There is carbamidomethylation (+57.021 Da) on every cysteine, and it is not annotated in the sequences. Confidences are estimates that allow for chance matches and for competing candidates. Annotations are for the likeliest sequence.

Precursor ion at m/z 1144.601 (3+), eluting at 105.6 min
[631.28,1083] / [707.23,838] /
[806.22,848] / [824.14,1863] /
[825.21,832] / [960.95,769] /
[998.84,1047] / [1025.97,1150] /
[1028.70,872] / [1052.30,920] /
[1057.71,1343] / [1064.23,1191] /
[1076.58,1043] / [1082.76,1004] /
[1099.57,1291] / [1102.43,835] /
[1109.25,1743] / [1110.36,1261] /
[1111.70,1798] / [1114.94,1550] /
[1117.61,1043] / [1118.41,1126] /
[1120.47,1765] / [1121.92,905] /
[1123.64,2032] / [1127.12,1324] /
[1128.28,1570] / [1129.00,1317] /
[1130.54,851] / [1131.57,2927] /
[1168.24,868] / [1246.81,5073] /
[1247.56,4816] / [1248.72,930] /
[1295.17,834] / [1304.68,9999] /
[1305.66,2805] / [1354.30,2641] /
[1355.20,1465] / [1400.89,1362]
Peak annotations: 631.28 y6, 1102.43 b10, 1057.71 b21 2+, 1400.89 b27 2+ or b13
Assignment: LTPFTVSENLNLALNSASAIGCTVVNIGAQDLK as its M+1 isotope
Probability correct: 25%
Alternative assignments: LTPFTVSENLNLALNSASAIGCTVVN(deam)IGAQDLK (prob. 15%)
Either deamidation, or the instrument picked a heavier isotope.

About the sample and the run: The enzyme used for digestion was trypsin. Peptide fragmentation: CID. Expect fragment mass errors of up to 0.5 m/z.